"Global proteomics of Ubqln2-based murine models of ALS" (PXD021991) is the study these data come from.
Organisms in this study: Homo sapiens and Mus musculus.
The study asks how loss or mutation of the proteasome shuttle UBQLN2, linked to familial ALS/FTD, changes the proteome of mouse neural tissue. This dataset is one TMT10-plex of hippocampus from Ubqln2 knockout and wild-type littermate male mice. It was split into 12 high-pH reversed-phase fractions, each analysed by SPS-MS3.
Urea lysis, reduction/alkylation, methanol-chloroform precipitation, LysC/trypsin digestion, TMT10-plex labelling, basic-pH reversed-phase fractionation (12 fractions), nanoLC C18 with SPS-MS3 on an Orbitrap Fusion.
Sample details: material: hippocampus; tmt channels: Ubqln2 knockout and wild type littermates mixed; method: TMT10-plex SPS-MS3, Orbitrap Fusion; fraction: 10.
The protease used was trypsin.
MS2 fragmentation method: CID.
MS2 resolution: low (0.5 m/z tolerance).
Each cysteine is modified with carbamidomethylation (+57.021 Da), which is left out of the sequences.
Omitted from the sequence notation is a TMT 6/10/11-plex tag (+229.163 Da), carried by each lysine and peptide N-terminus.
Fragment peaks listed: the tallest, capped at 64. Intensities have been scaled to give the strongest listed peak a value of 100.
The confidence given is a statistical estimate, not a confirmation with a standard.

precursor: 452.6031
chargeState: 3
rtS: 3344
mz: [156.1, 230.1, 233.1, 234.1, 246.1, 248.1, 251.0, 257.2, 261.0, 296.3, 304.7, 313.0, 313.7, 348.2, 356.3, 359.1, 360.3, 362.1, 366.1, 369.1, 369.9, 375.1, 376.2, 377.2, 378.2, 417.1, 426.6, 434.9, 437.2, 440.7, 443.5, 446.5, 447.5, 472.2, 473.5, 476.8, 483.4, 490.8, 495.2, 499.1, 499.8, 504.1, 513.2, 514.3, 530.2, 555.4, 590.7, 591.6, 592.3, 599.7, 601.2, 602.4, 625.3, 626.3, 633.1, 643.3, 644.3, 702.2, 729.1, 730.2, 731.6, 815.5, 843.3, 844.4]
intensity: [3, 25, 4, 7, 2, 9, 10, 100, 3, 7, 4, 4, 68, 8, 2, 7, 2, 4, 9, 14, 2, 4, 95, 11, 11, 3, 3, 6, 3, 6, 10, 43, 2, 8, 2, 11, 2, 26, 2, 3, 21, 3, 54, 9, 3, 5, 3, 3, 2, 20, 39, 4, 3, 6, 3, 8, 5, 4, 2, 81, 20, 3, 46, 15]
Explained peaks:
ion	m/z
y2^2	257.2
y1	376.2
b4	730.2
y3^2	313.7
y2	513.2
b5	843.3
precursor-18^3	446.5
b3	601.2
b6^2	490.8
b5 M+1	844.4
y4-18^2	369.1
y1 M+1	377.2
b4^2	366.1
y2 M+1	514.3
b2	472.2
b1	359.1
y3	626.3
b3 M+1	602.4
y2-18	495.2
b1 M+1	360.3
Call: EIEELHK, probability 95% / LEEELHK, probability 5%
Mods: only the fixed ones | Bonds covered: 6 of 6